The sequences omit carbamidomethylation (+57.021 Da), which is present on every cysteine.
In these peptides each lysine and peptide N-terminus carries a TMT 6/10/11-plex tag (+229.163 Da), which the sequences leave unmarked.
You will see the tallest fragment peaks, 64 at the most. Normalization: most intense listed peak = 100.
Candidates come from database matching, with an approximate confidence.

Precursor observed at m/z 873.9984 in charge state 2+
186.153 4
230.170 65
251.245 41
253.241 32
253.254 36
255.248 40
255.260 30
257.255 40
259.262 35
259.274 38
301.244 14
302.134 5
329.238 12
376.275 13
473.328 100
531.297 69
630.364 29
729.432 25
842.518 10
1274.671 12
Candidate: VSDVVLTESDPK
Confidence: very high, 99%
Precursor mass error: +0.3 ppm; Matched intensity: 54%; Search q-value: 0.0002; Precursor neutral mass: 1745.982 Da
Fragment matches:
intact tag: 230.170
a1: 301.244
int(SDV): 302.134
b1: 329.238
y1: 376.275
y2: 473.328
b3: 531.297
b4: 630.364
b5: 729.432
b6: 842.518
b10: 1274.671

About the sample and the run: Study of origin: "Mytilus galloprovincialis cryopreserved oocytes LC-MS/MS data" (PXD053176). Sample: Mytilus galloprovincialis. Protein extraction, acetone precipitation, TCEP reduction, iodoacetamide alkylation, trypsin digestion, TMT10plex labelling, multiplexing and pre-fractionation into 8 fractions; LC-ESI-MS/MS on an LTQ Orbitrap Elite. Sample conditions: material: oocytes; multiplexed conditions: seawater control, DMSO 1.5 M, ethylene glycol 1.5 M, each cryoprotectant with flash freezing or monitored slow freezing; fraction: 3. Proteins were subjected to digestion with trypsin. What were the spectra measured on? LTQ Orbitrap Elite.